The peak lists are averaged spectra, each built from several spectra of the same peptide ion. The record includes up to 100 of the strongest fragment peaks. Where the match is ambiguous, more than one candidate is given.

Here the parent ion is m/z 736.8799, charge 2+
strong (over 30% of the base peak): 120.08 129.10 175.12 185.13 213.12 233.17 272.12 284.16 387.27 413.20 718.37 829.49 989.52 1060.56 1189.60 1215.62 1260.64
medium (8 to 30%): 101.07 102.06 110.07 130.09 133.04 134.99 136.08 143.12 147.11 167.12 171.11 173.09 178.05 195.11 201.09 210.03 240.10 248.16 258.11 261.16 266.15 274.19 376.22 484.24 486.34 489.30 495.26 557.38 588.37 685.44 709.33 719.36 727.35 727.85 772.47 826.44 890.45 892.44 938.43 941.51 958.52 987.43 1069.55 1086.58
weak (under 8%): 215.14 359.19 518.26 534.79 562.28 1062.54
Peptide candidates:
1) [Acetyl]-AVAEAC[Carbamidomethyl]GSQAVIVR 99%
Modified residues: acetylation on the N-terminus and carbamidomethylation on C6
Source protein: Phosphoenolpyruvate-protein phosphotransferase (ptsI, P08839)
Residues: 319-332
Species: Escherichia coli
Peak annotations:
  989.52 y9
  185.13 a2
  1060.56 y10
  829.49 y8
  213.12 b2
  1260.64 y12
  284.16 b3
  175.12 y1
  387.27 y3
  1189.60 y11
  413.20 b4
  272.12 int. AEA
  274.19 y2
  195.11 b2-H2O
  201.09 int. AE
  772.47 y7
  484.24 b5
  486.34 y4
  557.38 y5
  171.11 int. VA
  685.44 y6
  495.26 y9++
  143.12 int. VA-CO
  133.04 imm(C(cam))
  102.06 imm(E)
  101.07 imm(Q)
  266.15 b3-H2O
  173.09 int. AE-CO

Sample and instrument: The sample was sourced from Escherichia coli. Fragmentation technique: HCD.